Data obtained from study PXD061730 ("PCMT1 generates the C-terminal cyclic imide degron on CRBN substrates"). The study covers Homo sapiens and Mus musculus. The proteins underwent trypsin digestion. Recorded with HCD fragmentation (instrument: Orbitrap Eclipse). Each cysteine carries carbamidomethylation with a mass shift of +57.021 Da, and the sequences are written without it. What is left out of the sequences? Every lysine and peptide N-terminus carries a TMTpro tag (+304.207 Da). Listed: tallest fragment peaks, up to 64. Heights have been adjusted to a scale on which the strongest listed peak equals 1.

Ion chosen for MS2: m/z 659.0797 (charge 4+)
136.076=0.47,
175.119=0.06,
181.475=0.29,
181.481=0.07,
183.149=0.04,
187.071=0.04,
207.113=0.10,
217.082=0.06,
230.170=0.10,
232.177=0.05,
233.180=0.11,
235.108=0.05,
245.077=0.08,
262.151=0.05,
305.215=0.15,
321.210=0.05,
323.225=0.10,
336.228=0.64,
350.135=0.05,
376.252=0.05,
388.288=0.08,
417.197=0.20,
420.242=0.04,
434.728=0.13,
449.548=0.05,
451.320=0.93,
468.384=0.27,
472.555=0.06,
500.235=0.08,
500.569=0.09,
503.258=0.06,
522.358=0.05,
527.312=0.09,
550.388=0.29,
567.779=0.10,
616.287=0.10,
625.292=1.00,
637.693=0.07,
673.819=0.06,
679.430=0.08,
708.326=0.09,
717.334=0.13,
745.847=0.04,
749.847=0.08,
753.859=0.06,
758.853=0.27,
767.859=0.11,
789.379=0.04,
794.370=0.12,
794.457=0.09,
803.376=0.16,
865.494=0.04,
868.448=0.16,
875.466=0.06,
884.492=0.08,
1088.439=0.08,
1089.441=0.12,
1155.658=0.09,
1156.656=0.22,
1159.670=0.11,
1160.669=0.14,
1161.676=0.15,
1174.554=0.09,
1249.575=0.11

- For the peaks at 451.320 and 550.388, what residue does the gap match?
  Subtraction gives 99.068, which matches the residue mass of valine (V) (99.068).

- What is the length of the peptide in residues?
  Residue count: 17.

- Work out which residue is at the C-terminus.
  K, lysine.

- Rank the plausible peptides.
  YREDHEDPSTAYADEVK (prob. 0.99)

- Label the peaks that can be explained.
  136.076  imm Y
187.071  int. AD
207.113  int. AY-CO
217.082  int. ED-CO
235.108  int. AY
245.077  int. ED
305.215  tag ion
350.135  int. YAD
417.197  b7+++
434.728  b4++
449.548  b8+++
451.320  y1
503.258  b5++
550.388  y2
567.779  b6++
616.287  b7-H2O++
625.292  b7++
673.819  b8++
679.430  y3
708.326  b9-H2O++
717.334  b9++
758.853  b10-H2O++
767.859  b10++
794.370  b11-H2O++
794.457  y4
803.376  b11++
865.494  y5
868.448  b4
1249.575  b7

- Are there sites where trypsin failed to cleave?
  The enzyme failed to cut after R2, giving a count of 1.

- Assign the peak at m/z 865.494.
  For m/z 865.494, the assignment is y5: the last 5 residues (ADEVK), charge 1+.

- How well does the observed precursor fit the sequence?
  We calculate m/z 659.0798, so the error is -0.2 ppm.